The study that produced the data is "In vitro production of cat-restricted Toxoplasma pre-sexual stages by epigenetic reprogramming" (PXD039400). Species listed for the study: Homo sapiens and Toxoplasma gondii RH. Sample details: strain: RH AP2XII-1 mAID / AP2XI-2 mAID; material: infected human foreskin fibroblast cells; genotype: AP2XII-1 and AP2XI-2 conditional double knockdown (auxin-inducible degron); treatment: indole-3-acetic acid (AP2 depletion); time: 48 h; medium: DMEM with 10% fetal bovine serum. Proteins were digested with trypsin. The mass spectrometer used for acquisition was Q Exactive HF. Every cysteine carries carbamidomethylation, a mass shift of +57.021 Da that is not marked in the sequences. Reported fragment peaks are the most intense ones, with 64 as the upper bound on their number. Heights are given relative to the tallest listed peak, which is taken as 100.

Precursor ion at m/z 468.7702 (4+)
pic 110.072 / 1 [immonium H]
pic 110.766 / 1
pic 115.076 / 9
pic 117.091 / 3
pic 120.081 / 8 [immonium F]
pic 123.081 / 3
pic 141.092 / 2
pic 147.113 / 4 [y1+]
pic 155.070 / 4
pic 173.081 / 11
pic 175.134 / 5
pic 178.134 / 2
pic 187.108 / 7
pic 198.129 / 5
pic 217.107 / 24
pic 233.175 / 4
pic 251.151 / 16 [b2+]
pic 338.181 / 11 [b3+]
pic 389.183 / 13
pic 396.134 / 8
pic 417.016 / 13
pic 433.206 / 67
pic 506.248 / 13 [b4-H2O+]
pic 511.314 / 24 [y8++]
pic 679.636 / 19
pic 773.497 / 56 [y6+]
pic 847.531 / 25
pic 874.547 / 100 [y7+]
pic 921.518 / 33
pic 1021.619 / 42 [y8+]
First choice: LHSWLDVFTFRPLLK, probable
Mods: none | Molecular formula: C92H138N22O20 | Theoretical neutral mass: 1871.0458 Da | Precursor error: +3.2 ppm | Intensity explained: 52% | Cleavages seen: 6 of 14 | Organism: Toxoplasma gondii | Neutral mass: 1871.052 Da | Stretches of unproven order: L1-H2, W4-V7, F10-L14